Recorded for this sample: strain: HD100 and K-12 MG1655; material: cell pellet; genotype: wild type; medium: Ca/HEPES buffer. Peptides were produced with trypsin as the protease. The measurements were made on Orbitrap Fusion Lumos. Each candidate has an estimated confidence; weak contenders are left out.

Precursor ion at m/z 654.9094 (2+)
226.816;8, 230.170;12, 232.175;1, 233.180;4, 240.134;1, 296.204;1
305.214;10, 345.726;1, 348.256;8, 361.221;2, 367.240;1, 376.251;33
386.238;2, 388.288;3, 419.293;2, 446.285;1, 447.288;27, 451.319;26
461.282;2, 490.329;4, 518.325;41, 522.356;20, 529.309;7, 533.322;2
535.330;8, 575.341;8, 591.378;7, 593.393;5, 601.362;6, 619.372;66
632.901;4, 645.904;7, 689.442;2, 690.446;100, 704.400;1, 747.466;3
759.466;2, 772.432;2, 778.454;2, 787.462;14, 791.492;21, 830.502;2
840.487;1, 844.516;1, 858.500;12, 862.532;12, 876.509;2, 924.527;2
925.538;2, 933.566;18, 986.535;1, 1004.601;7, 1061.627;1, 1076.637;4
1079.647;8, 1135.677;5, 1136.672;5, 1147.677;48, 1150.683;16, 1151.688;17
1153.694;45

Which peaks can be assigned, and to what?
451.319 (y1); 522.356 (y2); 593.393 (y3); 690.446 (y4); 345.726 (y4(2+)); 791.492 (y5); 862.532 (y6); 933.566 (y7); 376.251 (b1); 447.288 (b2); 518.325 (b3); 619.372 (b4); 787.462 (b6); 858.500 (b7); 844.516 (y6-18); 601.362 (b4-18); 840.487 (b7-18); 348.256 (a1); 419.293 (a2); 490.329 (a3); 591.378 (a4); 759.466 (a6); 830.502 (a7); 645.904 (precursor-18(2+)); 240.134 (internal-PAA); 305.214 (tag ion)

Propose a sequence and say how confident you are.
[TMTpro]-AAATPAAK[TMTpro]
P(correct): 99%

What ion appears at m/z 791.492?
m/z 791.492 corresponds to y5, i.e. the last 5 residues (TPAAK), charge 1+.

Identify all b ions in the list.
b1, b2, b3, b4, b6 and b7.

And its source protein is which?
Translation initiation factor IF-2 (infB, Q6MMS6), residues 745 to 752.